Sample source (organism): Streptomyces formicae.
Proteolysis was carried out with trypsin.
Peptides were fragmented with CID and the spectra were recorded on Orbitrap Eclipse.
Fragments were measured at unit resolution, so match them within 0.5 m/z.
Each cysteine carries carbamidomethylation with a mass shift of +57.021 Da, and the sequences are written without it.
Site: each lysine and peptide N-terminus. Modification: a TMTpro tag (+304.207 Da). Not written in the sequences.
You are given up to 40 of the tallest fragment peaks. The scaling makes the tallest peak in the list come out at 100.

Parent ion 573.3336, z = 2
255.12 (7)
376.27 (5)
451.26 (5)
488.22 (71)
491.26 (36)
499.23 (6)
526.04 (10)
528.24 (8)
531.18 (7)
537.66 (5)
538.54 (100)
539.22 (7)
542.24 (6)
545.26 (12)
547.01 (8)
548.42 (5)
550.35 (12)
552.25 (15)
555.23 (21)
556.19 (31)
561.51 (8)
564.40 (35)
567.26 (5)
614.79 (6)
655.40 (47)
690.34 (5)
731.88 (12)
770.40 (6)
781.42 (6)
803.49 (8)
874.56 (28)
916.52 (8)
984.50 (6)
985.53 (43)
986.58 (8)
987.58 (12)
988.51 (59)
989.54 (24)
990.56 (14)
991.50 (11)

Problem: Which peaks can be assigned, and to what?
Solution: y2-NH3 = 255.12, b1 = 376.27, b2 = 491.26, parent-H2O++ = 564.40, y6-NH3 = 567.26, y7 = 655.40, b5 = 690.34, y8 = 770.40, b6 = 803.49, b7 = 874.56

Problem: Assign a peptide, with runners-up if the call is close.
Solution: ADAAGLAPR
Estimated confidence: 99%
Not ruled out: none close

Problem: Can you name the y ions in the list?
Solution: y7 and y8.

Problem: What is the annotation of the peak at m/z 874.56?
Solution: m/z 874.56 is assigned as b7, that is, the first 7 residues (ADAAGLA), charge 1+.